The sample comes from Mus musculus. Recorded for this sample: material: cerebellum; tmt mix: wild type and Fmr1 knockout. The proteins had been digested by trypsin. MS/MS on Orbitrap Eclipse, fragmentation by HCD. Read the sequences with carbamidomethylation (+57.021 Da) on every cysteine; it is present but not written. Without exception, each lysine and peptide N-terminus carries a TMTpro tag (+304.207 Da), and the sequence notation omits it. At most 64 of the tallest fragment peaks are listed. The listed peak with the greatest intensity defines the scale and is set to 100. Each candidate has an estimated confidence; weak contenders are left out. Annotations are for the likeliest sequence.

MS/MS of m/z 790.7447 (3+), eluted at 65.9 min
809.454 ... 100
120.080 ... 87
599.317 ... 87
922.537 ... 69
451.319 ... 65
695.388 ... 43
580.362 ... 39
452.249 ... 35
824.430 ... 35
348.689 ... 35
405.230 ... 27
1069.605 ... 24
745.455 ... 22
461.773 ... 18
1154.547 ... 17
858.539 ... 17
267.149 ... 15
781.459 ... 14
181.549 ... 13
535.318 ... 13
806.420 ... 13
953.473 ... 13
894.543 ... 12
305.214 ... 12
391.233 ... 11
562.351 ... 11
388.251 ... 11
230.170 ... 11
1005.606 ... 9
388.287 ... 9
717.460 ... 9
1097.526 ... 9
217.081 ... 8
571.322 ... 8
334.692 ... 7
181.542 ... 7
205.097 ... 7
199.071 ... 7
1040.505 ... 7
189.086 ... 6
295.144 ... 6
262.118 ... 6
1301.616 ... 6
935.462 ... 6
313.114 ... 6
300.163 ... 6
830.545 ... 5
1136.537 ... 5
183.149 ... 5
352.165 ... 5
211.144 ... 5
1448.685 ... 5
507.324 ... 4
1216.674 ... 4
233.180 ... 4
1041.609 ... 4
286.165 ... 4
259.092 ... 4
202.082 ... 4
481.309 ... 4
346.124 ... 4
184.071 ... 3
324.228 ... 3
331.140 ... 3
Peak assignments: 451.319 y1, 580.362 y2, 695.388 y3, 824.430 y4, 953.473 y5, 1040.505 y6, 1097.526 y7, 1154.547 y8, 1301.616 y9, 1448.685 y10, 452.249 b1, 599.317 b2, 809.454 b4, 922.537 b5, 1069.605 b6, 1216.674 b7, 562.351 y2-18, 806.420 y4-18, 935.462 y5-18, 1136.537 y8-18, 535.318 b2-64, 745.455 b4-64, 858.539 b5-64, 1005.606 b6-64, 571.322 a2, 781.459 a4, 894.543 a5, 1041.609 a6, 183.149 internal PL-28, 184.071 internal GGS-18, 189.086 internal SE-28, 199.071 internal SE-18, 202.082 internal GGS, 205.097 internal FG, 211.144 internal PL, 217.081 internal SE, 259.092 internal EE, 262.118 internal FGG, 267.149 internal FF-28, 295.144 internal FF, 324.228 internal PLI, 346.124 internal SEE, 352.165 internal FFG, 120.080 imm F, 305.214 tag ion
Peptide: M[+15.9949]FPLIFFGGSEEDEK
Certainty: 99%
Mods: oxidation on M1; Calculated monoisotopic mass: 2369.2110 Da; Mass error: +0.5 ppm; Share of listed intensity explained: 82%; Bond coverage: 13 of 14; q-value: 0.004; Source protein: Transmembrane protein 65 (Tmem65, Q4VAE3); Protein's organism: Mus musculus; Measured neutral mass: 2369.212 Da; Cleavage: one end was not made by the enzyme